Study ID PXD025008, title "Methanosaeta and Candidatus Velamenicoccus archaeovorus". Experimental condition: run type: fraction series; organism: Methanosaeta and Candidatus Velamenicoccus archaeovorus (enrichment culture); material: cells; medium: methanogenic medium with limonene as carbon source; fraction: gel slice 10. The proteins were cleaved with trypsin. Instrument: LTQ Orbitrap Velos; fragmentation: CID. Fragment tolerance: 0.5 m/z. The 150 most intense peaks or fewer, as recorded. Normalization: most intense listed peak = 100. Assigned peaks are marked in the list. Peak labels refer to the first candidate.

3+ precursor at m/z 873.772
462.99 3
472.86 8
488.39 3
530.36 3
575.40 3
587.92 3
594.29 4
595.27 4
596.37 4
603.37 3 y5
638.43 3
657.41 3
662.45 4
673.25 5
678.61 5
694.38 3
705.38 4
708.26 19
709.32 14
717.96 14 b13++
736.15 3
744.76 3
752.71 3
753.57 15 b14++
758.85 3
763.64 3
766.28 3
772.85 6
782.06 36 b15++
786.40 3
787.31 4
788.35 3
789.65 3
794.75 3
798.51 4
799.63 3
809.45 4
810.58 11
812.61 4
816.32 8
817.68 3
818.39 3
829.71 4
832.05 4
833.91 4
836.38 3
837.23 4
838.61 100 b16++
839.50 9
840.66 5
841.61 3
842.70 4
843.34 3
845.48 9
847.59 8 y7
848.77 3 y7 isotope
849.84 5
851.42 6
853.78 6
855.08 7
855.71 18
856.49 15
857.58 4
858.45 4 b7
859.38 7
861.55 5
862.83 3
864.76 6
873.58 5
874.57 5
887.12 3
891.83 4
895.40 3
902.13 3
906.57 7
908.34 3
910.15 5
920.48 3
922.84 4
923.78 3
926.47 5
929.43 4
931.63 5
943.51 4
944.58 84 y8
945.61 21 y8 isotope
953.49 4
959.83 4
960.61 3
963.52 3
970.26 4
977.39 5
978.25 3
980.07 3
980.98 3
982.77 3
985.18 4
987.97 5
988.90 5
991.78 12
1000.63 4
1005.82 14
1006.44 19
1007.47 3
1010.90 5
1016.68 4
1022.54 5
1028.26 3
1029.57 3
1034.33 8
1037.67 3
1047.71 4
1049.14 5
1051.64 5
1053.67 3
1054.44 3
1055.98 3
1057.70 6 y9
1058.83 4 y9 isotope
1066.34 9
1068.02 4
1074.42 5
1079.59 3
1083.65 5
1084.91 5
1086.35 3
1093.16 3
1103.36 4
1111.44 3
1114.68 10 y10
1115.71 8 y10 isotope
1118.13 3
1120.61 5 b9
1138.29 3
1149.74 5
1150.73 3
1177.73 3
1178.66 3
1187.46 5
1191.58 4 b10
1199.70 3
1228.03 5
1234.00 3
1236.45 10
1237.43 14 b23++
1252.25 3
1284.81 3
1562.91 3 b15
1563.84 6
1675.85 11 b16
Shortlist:
- YGDVFFEYVATAAAGLPPFEDIVK: 0.90
Mods: none
Cleavages seen: 10 of 23
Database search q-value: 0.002
Neutral mass: 2618.294 Da